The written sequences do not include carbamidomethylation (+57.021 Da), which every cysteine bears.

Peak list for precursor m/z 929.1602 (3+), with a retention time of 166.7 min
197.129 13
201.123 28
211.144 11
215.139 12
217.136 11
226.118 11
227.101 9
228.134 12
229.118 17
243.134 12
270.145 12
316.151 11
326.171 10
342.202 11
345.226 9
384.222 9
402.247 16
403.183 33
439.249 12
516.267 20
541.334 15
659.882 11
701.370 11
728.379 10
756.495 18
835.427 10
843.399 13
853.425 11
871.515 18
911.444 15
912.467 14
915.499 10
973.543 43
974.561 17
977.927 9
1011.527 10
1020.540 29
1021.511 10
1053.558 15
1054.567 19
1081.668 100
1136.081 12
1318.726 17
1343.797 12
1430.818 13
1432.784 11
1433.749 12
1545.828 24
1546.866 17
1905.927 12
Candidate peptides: {"SSIDIVSLECHNSYVPIDLIELIR": 0.90}
Precursor mass error: +7.9 ppm
Share of listed intensity explained: 35%
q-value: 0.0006
Protein's organism: Cupriavidus metallidurans
Measured neutral mass: 2784.459 Da
Order taken from the database: S1-D4, V6-N12, Y14-V15, P16-I17, L19-R24
Fragment ions: 270.145 b3-18, 316.151 int. SID, 326.171 int. PID, 342.202 int. IDI, 403.183 b4, 516.267 b5, 541.334 y9(2+), 756.495 y6, 871.515 y7, 912.467 y15-18(2+), 1081.668 y9, 1343.797 y11, 1430.818 y12

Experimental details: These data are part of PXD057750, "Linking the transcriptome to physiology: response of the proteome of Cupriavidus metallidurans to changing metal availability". This one is from Cupriavidus metallidurans CH34. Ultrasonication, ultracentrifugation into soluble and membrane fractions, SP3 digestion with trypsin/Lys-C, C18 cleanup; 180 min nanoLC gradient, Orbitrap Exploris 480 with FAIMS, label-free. Digestion was done with trypsin. The instrument in this experiment was Orbitrap Exploris 480; ions were fragmented by HCD.